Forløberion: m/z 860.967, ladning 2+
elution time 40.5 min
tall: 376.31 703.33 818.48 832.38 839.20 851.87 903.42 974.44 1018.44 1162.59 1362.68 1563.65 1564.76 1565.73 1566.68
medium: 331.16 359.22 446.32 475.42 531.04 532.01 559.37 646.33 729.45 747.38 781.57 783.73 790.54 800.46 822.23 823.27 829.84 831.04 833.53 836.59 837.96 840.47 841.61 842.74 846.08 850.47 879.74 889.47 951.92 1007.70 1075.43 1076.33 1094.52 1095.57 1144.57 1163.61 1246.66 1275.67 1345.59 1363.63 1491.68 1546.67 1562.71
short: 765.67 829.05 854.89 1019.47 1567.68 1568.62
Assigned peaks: {"331.16": "a1+", "359.22": "b1+", "376.31": "y1+", "446.32": "b2+", "475.42": "y2+", "559.37": "b3+", "646.33": "b4+", "703.33": "y3+", "729.45": "b5-H2O+", "747.38": "b5+", "800.46": "b6-H2O+", "818.48": "b6+", "832.38": "y4+", "833.53": "y4+ isotope", "851.87": "precursor-H2O++", "889.47": "b7+", "903.42": "y5+", "974.44": "y6+", "1018.44": "b8+", "1019.47": "b8+ isotope", "1075.43": "y7+", "1076.33": "y7+ isotope", "1144.57": "y8-H2O+", "1162.59": "y8+", "1163.61": "y8+ isotope", "1246.66": "b9+", "1275.67": "y9+", "1345.59": "b10+", "1362.68": "y10+", "1363.63": "y10+ isotope"}
Interpretation: [TMT6plex]-ESLSTAAEC[Nethylmaleimide]VK[TMT6plex] (confident)
Modifications: a TMT 6/10/11-plex tag on the N-terminus, N-ethylmaleimide on C9 and a TMT 6/10/11-plex tag on K11
Monoisotopic mass: 1719.9119 Da
Intensity explained: 58%
Bonds covered: 10 of 10
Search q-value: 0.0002
Species: Mus musculus
Order not fixed by the main ion series: none

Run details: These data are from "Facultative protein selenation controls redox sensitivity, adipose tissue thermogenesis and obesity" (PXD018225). Sampled organism(s): Mus musculus. Cleaved with trypsin. The measurements used LTQ Orbitrap Velos as the mass spectrometer and CID for fragmentation. Fragments were measured at unit resolution, so match them within 0.5 m/z.